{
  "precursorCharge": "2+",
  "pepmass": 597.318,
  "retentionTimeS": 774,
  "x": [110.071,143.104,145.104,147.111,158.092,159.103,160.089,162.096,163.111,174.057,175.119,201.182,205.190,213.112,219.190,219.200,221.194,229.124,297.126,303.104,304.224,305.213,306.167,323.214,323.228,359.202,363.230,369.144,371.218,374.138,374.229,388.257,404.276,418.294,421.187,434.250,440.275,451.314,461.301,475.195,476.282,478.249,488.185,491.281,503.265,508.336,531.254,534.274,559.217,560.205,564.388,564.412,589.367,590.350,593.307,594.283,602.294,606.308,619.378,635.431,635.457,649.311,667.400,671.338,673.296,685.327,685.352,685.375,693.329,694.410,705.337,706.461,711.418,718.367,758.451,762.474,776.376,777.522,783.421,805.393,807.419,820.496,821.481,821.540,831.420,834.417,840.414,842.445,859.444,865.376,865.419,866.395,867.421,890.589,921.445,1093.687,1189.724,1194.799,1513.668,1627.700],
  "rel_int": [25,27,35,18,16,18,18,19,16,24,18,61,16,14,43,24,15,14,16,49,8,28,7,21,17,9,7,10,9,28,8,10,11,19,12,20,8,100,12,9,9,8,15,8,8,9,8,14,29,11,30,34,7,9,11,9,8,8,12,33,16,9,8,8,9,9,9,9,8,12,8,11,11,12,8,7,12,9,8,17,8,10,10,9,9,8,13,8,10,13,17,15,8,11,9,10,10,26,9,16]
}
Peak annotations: 451.314 -> y1, 564.412 -> y2, 635.431 -> y3, 174.057 -> b1, 303.104 -> b2, 374.138 -> b3, 488.185 -> b4, 559.217 -> b5, 305.213 -> intact tag
Candidate peptides:
1. (+42.01)-MEANAAIK(+304.21)	99%
Modified residues: acetylation on the N-terminus and an iTRAQ 8-plex tag on K8 | Elemental formula: C44[13C]7H88N13[15N]O16S | Explained intensity: 22% | Neutral mass: 1192.621 Da | Order not fixed by the main ion series: none

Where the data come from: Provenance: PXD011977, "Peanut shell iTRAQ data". Species of origin: Arachis hypogaea. Proteins were cut into peptides with trypsin. Spectra from TripleTOF 5600.